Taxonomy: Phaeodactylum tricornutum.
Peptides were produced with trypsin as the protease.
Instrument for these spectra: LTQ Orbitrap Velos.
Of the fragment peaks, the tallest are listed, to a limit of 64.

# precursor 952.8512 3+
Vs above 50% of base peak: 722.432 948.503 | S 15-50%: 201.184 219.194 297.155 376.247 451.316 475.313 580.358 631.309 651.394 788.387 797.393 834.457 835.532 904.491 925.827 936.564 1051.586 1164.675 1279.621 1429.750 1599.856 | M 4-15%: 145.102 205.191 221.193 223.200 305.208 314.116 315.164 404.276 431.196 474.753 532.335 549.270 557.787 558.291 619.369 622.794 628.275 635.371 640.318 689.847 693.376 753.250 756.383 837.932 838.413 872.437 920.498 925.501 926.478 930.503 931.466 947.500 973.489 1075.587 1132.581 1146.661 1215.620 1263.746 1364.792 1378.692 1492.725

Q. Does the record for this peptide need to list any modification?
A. Yes: an iTRAQ 8-plex tag on the N-terminus, oxidation on M10, deamidation on N16 and an iTRAQ 8-plex tag on K22.

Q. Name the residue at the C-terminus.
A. Lysine, symbol K.

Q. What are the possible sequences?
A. [iTRAQ8plex]-AVGSSQNPSM[Oxidation]VNTVLN[Deamidated]TIAAEK[iTRAQ8plex] (confidence 98%)

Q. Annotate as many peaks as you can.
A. int(VNT-H2O) at 297.155, int(VNT) at 315.164, b1 at 376.247, int(PSM[Oxidation]V) at 431.196, y1 at 451.316, b2 at 475.313, b3 at 532.335, y2 at 580.358, b4 at 619.369, y3 at 651.394, y4 at 722.432, b6 at 834.457, b7-H2O at 930.503, b7-NH3 at 931.466, y6 at 936.564, b7 at 948.503, y7 at 1051.586, b9 at 1132.581, y8-H2O at 1146.661, y8 at 1164.675, b10-CH4SO at 1215.620, y9 at 1263.746, b10 at 1279.621, y10 at 1364.792, b11 at 1378.692, b12 at 1492.725

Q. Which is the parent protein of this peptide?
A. GLNA, glutamine synthase (GLNA, B7G6Q6), residues 485 to 506.

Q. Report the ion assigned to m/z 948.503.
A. m/z 948.503 is labelled b7, which refers to the first 7 residues (AVGSSQN), charge 1+.

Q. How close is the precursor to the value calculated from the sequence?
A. By calculation the m/z is 952.8459, which means an error of +5.5 ppm.

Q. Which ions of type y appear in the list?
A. y1, y2, y3, y4, y6, y7, y8, y9 and y10.